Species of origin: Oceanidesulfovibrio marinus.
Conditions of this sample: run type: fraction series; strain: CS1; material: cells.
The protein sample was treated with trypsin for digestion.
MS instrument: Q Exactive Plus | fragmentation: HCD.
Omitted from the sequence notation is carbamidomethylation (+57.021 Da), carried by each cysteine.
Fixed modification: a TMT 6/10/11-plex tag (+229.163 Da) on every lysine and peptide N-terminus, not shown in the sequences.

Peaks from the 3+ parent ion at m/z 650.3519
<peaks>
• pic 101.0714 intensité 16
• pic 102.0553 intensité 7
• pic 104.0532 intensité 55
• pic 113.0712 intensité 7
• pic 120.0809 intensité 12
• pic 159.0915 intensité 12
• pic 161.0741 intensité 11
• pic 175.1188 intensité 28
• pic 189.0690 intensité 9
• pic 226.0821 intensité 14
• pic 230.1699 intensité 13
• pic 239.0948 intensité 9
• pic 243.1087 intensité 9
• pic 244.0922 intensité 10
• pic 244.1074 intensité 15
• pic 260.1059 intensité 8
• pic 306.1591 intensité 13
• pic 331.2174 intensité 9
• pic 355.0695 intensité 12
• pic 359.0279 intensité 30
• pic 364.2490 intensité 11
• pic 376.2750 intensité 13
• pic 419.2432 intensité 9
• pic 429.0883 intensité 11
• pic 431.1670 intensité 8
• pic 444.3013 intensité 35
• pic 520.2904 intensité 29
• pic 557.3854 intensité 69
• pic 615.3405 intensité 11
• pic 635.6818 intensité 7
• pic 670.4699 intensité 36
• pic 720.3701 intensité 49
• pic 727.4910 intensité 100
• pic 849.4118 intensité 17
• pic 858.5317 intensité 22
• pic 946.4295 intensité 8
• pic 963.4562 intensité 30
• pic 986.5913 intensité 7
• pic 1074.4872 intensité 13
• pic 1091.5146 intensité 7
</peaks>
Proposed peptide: TIILGMQNEAETLMR 99%
Matched intensity: 81%
Assigned peaks: imm Q (101.0714), imm E (102.0553), imm M (104.0532), int(GM-CO) (161.0741), y(1) (175.1188), int(GM) (189.0690), int(NE-H2O) (226.0821), cleaved tag (230.1699), int(QN) (243.1087), int(NE) (244.0922), int(MQ) (260.1059), y(2) (306.1591), b(1) (331.2174), y(3) (419.2432), int(GMQN) (431.1670), b(2) (444.3013), y(4) (520.2904), b(3) (557.3854), b(4) (670.4699), y(6) (720.3701), b(5) (727.4910), y(7) (849.4118), b(6) (858.5317), y(8)-NH3 (946.4295), y(8) (963.4562), b(7) (986.5913), y(9)-NH3 (1074.4872), y(9) (1091.5146)